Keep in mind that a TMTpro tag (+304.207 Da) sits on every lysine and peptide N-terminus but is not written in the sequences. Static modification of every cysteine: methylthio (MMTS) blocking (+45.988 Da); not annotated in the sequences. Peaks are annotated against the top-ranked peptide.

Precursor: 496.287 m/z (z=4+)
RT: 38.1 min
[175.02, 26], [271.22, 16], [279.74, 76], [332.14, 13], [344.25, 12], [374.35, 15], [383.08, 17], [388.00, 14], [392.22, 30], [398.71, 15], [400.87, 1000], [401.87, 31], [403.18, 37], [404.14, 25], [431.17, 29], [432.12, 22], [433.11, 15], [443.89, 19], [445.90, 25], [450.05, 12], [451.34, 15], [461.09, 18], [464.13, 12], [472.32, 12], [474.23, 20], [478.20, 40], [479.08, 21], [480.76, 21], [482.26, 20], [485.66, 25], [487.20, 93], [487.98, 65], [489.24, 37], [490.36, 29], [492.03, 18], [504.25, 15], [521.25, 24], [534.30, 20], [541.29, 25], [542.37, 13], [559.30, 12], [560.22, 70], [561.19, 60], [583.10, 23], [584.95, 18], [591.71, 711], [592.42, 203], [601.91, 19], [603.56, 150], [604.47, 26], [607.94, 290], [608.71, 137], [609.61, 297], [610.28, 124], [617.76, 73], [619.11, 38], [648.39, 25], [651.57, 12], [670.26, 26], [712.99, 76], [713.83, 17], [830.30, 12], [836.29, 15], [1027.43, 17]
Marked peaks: {"175.02": "y1", "279.74": "y4²⁺", "392.22": "b1", "400.87": "y6²⁺", "521.25": "b2", "534.30": "b4²⁺", "541.29": "y4-NH3", "591.71": "b5²⁺", "603.56": "b10³⁺", "648.39": "b6²⁺", "712.99": "b7²⁺"}
Top candidate: SENKDIENLRR
Posterior probability: 99%
Competing matches: nothing close
PTMs: only the fixed ones; Share of listed intensity explained: 49%; Bond coverage: 7 of 10; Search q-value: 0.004; Source protein: Kinectin (KTN1, Q86UP2); Protein positions: 1194-1204

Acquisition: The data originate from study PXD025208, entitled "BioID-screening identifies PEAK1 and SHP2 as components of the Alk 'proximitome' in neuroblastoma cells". The sample was prepared from Homo sapiens. The sample: strain: neuroblastoma cell line expressing inducible ALK-BirA*; material: cells; extract: streptavidin pull-down of biotinylated proteins. enzyme=trypsin. MS/MS on Orbitrap Fusion Lumos, fragmentation by CID. The fragment scans are low resolution (about ±0.5 m/z).